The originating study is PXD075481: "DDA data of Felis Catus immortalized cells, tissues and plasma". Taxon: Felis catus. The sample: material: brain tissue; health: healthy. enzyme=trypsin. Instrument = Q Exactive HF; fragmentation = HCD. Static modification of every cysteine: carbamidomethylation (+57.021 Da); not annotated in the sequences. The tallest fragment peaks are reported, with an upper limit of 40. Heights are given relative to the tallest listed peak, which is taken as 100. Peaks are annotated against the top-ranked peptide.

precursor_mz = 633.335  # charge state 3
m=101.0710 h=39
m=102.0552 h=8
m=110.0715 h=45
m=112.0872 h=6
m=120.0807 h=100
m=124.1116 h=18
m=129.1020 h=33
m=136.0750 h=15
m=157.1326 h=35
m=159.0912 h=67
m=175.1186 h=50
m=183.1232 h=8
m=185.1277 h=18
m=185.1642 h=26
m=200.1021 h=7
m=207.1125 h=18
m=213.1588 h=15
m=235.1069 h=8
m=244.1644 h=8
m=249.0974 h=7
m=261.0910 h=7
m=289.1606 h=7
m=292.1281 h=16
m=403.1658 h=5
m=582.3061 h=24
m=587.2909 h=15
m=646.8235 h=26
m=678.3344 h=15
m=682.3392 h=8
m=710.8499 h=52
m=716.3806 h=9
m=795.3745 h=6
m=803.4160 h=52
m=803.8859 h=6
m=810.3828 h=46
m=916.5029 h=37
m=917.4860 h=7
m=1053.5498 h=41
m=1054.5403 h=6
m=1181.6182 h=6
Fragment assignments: 175.1186 y1+, 716.3806 y6+, 803.4160 y7+, 916.5029 y8+, 1053.5498 y9+, 1181.6182 y10+, 185.1277 b2+, 582.3061 y10-H2O++, 587.2909 b6-NH3+, 157.1326 a2+, 200.1021 internal AQ, 207.1125 internal SF-CO, 235.1069 internal SF, 292.1281 internal SFG, 101.0710 imm. Q, 110.0715 imm. H, 112.0872 imm. R-NH3, 120.0807 imm. F
Plausible peptides:
1. IAQSFGLQHLSSGHFLR (fairly confident)
Mods: none | Monoisotopic mass: 1896.9959 Da | Matched intensity: 57% | Bonds covered: 7 of 16 | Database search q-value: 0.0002 | Taxon: Felis catus | Precursor neutral mass: 1896.983 Da | Order not fixed by the main ion series: I1-A2, Q3-L7, S12-L16